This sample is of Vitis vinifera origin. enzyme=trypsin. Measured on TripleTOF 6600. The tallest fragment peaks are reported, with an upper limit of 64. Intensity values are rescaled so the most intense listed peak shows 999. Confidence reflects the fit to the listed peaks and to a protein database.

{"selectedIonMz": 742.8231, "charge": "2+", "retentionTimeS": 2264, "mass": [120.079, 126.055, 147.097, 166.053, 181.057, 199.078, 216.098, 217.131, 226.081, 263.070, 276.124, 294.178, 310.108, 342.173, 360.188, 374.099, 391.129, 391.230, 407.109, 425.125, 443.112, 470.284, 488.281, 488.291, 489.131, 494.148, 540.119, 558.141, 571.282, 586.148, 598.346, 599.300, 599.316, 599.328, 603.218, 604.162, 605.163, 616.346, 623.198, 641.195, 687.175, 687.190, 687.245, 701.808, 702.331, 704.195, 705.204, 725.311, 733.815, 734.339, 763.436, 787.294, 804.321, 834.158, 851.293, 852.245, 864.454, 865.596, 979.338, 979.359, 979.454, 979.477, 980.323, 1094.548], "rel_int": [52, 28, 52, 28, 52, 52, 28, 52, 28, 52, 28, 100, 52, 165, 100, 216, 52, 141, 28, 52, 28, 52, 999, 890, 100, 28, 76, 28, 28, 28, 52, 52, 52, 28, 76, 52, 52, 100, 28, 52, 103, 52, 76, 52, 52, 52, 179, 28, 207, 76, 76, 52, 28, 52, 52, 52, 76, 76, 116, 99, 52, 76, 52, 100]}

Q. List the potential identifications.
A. {"QDM[Oxidation]DDTFQPPFK": 0.99}

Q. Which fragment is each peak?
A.
mz,ion
120.079,imm. F
216.098,a2
226.081,b2-H2O
263.070,internal DM[Oxidation]
294.178,y2
374.099,b3-NH3
391.129,b3
391.230,y3
470.284,y4-H2O
488.291,y4
489.131,b4-NH3
599.316,y5-NH3
604.162,b5-NH3
616.346,y5
704.195,b6-H2O
705.204,b6-NH3
733.815,p-H2O++
763.436,y6
851.293,b7-H2O
852.245,b7-NH3
864.454,y7
979.338,b8-H2O
979.477,y8
980.323,b8-NH3
1094.548,y9

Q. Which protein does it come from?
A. Reverse transcriptase domain-containing protein (VitviT2T_018375, A0ABY9CX56), residues 507 to 518 (other genes whose proteins hold it: 13).

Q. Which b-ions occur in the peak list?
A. b3.

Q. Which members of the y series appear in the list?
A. y2, y3, y4, y5, y6, y7, y8 and y9.